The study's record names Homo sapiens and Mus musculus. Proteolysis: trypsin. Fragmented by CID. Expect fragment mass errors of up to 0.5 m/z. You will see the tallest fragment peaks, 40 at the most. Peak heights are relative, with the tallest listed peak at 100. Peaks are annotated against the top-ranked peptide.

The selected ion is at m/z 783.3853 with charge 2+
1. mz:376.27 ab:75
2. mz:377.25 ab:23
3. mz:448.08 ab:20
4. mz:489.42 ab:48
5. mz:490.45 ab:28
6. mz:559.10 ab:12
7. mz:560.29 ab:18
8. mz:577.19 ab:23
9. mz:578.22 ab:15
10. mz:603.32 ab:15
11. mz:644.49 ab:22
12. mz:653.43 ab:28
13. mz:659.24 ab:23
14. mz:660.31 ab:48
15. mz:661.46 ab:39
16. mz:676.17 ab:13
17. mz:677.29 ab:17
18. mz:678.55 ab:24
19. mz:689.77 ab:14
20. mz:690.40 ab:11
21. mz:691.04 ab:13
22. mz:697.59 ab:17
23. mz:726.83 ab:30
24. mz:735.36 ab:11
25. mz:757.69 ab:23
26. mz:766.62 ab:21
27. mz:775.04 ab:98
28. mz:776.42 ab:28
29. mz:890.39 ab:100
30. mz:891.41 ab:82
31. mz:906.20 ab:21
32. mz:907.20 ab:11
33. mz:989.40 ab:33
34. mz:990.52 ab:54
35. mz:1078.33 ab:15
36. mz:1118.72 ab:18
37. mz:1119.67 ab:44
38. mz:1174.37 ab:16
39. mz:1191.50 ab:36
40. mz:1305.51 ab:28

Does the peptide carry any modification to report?
Yes (a TMT 6/10/11-plex tag on K12).

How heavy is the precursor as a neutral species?
Applying (m/z − 1.00728) × 2 yields 1564.756 Da.

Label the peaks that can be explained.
{"y1+": 376.27, "y2+": 489.42, "y3+": 603.32, "y4+": 660.31, "y6+": 890.39, "y7+": 989.40, "y8+": 1118.72, "y11++": 726.83, "b4+": 448.08, "b5+": 577.19, "b6+": 676.17, "b8+": 906.20, "b5-H2O+": 559.10, "b6-NH3+": 659.24, "b5-NH3+ or y8++": 560.29, "y1+ isotope": 377.25, "b8+ isotope": 907.20}

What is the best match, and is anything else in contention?
NFGEEVDDGNLK(+229.16) 99%

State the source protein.
Polyadenylate-binding protein (Pabpc4, Q6PHQ9, Mus musculus), residues 197 to 208.